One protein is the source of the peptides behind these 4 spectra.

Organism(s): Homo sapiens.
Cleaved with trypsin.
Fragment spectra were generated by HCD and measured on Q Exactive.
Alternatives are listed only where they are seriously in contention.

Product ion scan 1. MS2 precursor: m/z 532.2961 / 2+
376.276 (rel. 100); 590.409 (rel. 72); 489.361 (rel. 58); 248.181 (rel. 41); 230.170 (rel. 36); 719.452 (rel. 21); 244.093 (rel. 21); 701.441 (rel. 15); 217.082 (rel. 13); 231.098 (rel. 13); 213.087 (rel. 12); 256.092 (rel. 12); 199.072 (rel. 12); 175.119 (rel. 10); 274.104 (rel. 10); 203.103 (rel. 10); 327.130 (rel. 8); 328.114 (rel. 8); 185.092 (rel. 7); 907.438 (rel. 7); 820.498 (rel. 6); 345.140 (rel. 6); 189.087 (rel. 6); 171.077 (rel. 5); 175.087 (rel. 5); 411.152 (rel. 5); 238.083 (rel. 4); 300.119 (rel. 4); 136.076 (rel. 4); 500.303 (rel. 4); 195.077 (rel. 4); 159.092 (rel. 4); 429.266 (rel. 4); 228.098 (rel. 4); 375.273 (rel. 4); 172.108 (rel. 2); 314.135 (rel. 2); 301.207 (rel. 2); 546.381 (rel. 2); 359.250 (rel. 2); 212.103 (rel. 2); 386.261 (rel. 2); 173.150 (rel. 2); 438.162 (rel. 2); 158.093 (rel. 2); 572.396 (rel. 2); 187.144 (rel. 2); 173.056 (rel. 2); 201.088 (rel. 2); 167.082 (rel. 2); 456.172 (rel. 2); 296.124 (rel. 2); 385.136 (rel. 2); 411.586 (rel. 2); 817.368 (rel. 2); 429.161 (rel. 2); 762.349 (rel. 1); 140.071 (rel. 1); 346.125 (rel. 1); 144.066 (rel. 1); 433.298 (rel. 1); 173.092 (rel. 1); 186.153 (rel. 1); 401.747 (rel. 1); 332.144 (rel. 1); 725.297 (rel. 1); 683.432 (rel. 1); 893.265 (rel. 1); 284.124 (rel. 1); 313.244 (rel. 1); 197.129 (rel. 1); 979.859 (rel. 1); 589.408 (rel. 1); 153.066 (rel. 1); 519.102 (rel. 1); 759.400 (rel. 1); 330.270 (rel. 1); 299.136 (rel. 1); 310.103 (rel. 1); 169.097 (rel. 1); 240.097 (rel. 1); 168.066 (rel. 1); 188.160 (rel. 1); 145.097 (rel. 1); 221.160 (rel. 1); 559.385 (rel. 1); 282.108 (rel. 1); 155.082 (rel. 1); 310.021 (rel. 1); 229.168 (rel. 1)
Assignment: AGDTETLK[TMT6plex]
Posterior probability: 0.99
Assignments: y1 (376.276), y3 (590.409), y2 (489.361), whole tag (230.170), y4 (719.452), b3 (244.093), y4-H2O (701.441), int. DT (217.082), int. TE (231.098), int. TE-H2O (213.087), int. GDT-H2O (256.092), int. DT-H2O (199.072), int. GDT (274.104), int. TE-CO (203.103), b4-H2O (327.130), int. DTE-H2O (328.114), y5 (820.498), b4 (345.140), int. DT-CO (189.087), int. TET-H2O (314.135), y1-NH3 (359.250), y3-H2O (572.396), int. GD (173.056), b5-H2O (456.172), int. DTE (346.125), y5-H2O++ (401.747), int. TET (332.144)

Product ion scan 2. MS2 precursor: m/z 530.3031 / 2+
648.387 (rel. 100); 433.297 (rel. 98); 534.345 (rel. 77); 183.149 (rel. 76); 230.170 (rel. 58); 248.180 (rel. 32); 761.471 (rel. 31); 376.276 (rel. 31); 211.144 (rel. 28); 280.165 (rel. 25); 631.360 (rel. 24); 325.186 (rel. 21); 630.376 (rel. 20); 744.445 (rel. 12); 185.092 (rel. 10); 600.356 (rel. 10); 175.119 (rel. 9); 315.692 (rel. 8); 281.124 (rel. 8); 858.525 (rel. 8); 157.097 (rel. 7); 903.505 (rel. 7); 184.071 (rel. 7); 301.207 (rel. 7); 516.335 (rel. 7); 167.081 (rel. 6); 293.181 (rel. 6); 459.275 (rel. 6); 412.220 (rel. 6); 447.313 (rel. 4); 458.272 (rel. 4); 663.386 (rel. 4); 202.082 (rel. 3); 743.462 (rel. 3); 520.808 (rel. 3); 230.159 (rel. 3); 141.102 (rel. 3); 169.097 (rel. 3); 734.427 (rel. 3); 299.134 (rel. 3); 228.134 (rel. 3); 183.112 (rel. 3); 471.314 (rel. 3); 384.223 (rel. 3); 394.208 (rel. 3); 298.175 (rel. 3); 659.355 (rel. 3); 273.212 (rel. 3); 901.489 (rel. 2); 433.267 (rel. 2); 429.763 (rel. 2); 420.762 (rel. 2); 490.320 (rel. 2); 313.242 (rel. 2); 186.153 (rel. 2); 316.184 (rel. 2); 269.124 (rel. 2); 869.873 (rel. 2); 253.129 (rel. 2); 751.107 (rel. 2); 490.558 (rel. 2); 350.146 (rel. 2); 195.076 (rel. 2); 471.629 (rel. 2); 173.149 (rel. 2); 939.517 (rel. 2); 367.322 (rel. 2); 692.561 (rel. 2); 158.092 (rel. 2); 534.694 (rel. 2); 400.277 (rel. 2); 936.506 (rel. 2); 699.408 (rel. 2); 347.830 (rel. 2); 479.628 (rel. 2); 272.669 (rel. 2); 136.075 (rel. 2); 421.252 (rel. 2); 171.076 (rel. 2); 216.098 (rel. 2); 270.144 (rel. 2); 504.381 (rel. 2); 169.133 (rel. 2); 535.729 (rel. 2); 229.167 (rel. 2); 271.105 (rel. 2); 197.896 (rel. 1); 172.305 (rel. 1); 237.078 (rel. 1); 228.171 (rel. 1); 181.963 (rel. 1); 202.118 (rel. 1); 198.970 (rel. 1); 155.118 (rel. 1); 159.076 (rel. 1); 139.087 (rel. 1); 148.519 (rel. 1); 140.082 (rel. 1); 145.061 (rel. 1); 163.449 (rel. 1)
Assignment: GGSPLNTGK[TMT6plex]
Posterior probability: 0.99
Assignments: y4 (648.387), y2 (433.297), y3 (534.345), int. PL-CO (183.149), whole tag (230.170), y5 (761.471), y1 (376.276), int. PL (211.144), int. SPL-H2O (280.165), y4-NH3 (631.360), int. PLN (325.186), y4-H2O (630.376), y5-NH3 (744.445), int. SP (185.092), y4-H2O++ (315.692), b4-H2O (281.124), y6 (858.525), int. SP-CO (157.097), b3-H2O (184.071), y3-H2O (516.335), int. SP-H2O (167.081), b5 (412.220), b3 (202.082), y5-H2O (743.462), b4 (299.134), int. LN (228.134), a5 (384.223), b5-H2O (394.208), int. SPL (298.175), y6++ (429.763), y6-H2O++ (420.762), y4-NH3++ (316.184), y6-NH3++ (421.252), int. NT (216.098), int. TG (159.076), int. GS (145.061)

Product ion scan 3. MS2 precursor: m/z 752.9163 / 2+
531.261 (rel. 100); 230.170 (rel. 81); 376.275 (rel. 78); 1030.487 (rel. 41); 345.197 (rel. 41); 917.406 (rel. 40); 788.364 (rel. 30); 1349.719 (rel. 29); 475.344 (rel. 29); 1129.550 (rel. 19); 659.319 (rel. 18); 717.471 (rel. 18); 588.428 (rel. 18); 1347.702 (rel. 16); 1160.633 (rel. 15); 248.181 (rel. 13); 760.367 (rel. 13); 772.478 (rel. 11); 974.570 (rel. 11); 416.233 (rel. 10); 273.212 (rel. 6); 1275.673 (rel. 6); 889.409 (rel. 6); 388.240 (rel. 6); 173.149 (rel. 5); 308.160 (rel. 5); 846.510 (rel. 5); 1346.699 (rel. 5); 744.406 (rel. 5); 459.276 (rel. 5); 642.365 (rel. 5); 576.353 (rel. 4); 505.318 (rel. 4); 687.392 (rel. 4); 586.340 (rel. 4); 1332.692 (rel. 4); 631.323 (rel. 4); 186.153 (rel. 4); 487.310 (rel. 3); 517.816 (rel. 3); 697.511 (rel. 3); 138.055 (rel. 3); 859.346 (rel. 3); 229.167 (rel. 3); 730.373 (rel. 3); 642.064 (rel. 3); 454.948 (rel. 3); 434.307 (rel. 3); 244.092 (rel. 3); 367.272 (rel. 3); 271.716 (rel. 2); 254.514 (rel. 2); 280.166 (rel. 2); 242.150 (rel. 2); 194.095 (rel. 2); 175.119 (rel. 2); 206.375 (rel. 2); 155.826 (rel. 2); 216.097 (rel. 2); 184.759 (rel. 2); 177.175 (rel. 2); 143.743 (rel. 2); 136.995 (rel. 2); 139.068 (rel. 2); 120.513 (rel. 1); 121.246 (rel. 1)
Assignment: [TMT6plex]-N[Deamidated]ADQEELVK[TMT6plex]
Posterior probability: 0.99
Assignments: b3 (531.261), whole tag (230.170), y1 (376.275), b7 (1030.487), b1 (345.197), b6 (917.406), b5 (788.364), y2 (475.344), b8 (1129.550), b4 (659.319), y4 (717.471), y3 (588.428), y8 (1160.633), a5 (760.367), y6 (974.570), b2 (416.233), a6 (889.409), a2 (388.240), y5 (846.510), p-NH3++ (744.406), a4 (631.323), int. DQ (244.092), int. DQ-CO (216.097)

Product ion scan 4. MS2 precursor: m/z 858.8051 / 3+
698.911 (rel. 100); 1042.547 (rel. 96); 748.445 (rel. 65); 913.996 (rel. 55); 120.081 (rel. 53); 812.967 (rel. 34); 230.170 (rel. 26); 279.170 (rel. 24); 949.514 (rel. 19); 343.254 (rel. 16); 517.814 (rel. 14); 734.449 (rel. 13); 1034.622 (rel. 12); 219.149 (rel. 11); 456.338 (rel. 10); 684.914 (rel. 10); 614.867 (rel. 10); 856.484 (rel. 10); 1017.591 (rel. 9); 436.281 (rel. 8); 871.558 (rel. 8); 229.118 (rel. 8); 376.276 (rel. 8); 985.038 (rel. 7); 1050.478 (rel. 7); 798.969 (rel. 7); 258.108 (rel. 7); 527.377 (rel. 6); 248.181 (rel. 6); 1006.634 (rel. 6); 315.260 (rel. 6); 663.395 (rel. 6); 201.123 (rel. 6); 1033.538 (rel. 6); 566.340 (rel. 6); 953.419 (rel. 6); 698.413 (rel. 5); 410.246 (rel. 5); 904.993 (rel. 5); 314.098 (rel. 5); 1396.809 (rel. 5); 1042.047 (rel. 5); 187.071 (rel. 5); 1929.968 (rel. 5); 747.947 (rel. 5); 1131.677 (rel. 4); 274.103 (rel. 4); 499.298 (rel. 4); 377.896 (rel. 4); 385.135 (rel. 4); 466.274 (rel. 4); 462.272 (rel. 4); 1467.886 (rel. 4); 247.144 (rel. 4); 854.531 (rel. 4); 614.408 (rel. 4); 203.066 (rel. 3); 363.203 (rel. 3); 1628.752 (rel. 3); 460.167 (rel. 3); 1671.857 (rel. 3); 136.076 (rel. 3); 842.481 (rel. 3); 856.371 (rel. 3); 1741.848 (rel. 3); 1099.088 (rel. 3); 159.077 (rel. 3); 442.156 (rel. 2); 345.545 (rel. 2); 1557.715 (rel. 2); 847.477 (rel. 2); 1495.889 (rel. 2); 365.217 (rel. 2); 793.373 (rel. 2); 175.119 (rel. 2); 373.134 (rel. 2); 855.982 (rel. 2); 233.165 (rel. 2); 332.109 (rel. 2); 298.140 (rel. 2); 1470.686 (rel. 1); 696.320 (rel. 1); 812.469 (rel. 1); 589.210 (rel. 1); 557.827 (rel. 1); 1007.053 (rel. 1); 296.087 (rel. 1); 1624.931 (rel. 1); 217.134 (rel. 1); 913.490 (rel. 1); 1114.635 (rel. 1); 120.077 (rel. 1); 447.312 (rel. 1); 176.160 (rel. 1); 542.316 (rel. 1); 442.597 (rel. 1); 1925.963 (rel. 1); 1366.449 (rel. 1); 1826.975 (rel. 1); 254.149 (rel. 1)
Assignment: [TMT6plex]-LLASTRYPPPAVESDAADIVFL
Posterior probability: 0.99
Assignments: b11++ (698.911), b18++ (1042.547), b12++ (748.445), b15++ (913.996), immonium F (120.081), b13++ (812.967), whole tag (230.170), y2 (279.170), b16++ (949.514), b1 (343.254), b7++ (517.814), b7 (1034.622), int. VF-CO (219.149), b2 (456.338), b9++ (614.867), b14++ (856.484), b7-NH3 (1017.591), b6++ (436.281), b6 (871.558), int. VE (229.118), b17++ (985.038), int. DAA (258.108), b3 (527.377), a1 (315.260), b10++ (663.395), int. VE-CO (201.123), b18-H2O++ (1033.538), b8++ (566.340), b15-H2O++ (904.993), int. ESD-H2O (314.098), b11 (1396.809), int. DA (187.071), b8 (1131.677), int. SDA (274.103), int. PPPAV (462.272), a12 (1467.886), int. VF (247.144), b6-NH3 (854.531), b4 (614.408), int. SD (203.066), int. PPPA (363.203), immonium Y (136.076), b19++ (1099.088), int. AS (159.077), b14-H2O++ (847.477), b12 (1495.889), int. PPAV (365.217), int. DAAD (373.134), int. ESD (332.109), b8-NH3++ (557.827), b13 (1624.931), b15 (1826.975)

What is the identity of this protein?
Collagen alpha-3(VI) chain (COL6A3, P12111).